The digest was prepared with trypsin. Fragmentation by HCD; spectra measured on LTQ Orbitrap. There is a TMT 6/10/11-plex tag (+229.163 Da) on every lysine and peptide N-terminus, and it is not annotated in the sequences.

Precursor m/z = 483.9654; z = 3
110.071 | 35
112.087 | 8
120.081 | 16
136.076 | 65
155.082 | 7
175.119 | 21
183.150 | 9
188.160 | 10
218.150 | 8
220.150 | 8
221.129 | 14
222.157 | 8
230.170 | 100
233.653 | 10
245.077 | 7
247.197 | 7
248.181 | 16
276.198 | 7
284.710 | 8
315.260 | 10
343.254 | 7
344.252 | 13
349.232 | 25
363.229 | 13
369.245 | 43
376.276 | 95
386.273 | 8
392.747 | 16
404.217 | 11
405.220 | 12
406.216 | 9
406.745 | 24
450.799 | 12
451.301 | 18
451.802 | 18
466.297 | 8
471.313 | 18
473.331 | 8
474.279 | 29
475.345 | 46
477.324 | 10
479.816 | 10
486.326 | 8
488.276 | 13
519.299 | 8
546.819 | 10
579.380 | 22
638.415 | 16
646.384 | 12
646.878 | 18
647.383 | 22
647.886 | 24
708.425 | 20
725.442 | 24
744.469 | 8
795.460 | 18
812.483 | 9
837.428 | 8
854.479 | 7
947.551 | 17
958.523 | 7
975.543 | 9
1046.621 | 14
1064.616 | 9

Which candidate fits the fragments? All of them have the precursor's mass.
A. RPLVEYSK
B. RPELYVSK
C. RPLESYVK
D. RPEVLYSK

C
Matched b and y ions stand at 4 for A, 5 for B, 12 for C and 3 for D.

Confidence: 0.99
Fragment matches: Imm-R-NH3 112.087; Imm-Y 136.076; tag ion 230.170; b2-NH3 2+ 233.653; b4 2+ 363.229; y1 376.276; b1 386.273; b5 2+ 406.745; b2-NH3 466.297; y2 475.345; b6 2+ 488.276; b3-NH3 579.380; y3 638.415; b4-NH3 708.425; b4 725.442; b5-NH3 795.460; b5 812.483; y5 854.479; a6 947.551; b6-NH3 958.523; b6 975.543; y7-H2O 1046.621; y7 1064.616